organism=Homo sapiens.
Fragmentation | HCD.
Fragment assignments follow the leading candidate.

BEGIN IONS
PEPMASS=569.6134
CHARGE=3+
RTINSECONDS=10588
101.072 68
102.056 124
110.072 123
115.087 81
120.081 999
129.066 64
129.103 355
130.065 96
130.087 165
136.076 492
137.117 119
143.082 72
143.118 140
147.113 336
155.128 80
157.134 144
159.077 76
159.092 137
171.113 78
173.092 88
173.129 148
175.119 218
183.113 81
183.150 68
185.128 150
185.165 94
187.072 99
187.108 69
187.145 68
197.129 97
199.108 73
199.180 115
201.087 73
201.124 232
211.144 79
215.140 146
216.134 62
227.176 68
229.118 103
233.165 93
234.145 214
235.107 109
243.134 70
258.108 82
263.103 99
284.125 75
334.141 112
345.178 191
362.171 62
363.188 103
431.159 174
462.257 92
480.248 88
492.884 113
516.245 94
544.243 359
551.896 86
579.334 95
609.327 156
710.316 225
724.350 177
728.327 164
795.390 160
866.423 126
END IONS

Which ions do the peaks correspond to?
{"y1": 147.113, "y2": 234.145, "y3": 363.188, "y4": 462.257, "y5": 609.327, "y6": 724.350, "y7": 795.390, "y8": 866.423, "b4": 431.159, "b5": 544.243, "b7": 728.327, "y1-18": 129.103, "y1-17": 130.087, "y2-18": 216.134, "y3-18": 345.178, "y3-18^2+": 173.092, "b5-64": 480.248, "b7-18": 710.316, "AA-28 internal": 115.087, "AA internal": 143.082, "LA-28 internal": 157.134, "AD-28 internal": 159.077, "SL-28 internal": 173.129, "SL-18 internal": 183.113, "LP-28 internal": 183.150, "LA internal": 185.128, "AD internal": 187.072, "SL internal": 201.124, "LP internal": 211.144, "DL internal": 229.118, "DF-28 internal": 235.107, "AAD internal": 258.108, "DF internal": 263.103, "PAD internal": 284.125, "ADF internal": 334.141, "DFV internal": 362.171, "imm E": 102.056, "imm F": 120.081}

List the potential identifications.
{"M[Oxidation]PADLPSLAADFVESK": "probable"}

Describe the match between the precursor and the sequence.
The calculated m/z is 569.6150, so the error is -2.9 ppm.

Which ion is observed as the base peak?
That's imm F at m/z 120.081, in other words the immonium ion of phenylalanine.